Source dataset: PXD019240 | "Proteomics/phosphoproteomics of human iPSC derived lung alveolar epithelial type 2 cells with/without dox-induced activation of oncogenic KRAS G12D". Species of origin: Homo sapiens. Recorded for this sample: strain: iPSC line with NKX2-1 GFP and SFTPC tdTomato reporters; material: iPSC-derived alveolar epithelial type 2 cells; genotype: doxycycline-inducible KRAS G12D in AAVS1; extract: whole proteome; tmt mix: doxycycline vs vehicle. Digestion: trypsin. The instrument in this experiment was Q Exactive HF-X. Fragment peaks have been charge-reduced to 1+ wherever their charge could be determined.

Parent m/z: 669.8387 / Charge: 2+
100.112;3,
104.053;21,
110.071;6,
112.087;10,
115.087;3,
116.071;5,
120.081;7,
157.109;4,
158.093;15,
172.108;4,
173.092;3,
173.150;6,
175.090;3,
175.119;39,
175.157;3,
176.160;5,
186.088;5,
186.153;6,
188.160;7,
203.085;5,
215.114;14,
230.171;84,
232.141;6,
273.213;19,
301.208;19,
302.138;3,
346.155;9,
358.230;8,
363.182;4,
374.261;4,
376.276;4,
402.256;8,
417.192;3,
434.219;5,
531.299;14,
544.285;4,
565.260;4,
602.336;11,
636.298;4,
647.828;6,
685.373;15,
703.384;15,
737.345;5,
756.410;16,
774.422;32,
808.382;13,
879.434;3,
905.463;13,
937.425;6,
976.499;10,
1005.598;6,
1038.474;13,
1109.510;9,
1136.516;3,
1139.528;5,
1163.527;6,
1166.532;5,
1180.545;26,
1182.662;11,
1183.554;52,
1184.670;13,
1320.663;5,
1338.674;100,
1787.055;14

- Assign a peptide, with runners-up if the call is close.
  [TMT6plex]-ATEATAMAMGR - 0.99

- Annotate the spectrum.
  p: 1338.67
intact tag: 230.17
y_1: 175.12
b_6: 774.42
M immonium: 104.05
b_1: 301.21
a_1: 273.21
b_6-H2O: 756.41
y_1-NH3: 158.09
b_5-H2O: 685.37
b_5: 703.38
y_2-NH3: 215.11
b_3: 531.30
y_10: 1038.47
y_8: 808.38
b_7: 905.46
b_4: 602.34
b_8: 976.50
R-NH3 immonium: 112.09
y_3-NH3: 346.16
b_2: 402.26
y_2: 232.14
y_9: 937.43
y_7: 737.35
internal AM: 203.09
y_4: 434.22
y_6: 636.30
y_3: 363.18
y_1-H2O: 157.11
a_2: 374.26
y_5: 565.26
y_4-NH3: 417.19
internal AT: 173.09
internal AM-CO: 175.09

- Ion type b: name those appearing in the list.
  b1, b2, b3, b4, b5, b6, b7 and b8.

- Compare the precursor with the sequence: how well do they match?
  Calculation gives m/z 669.8390, hence an error of -0.4 ppm.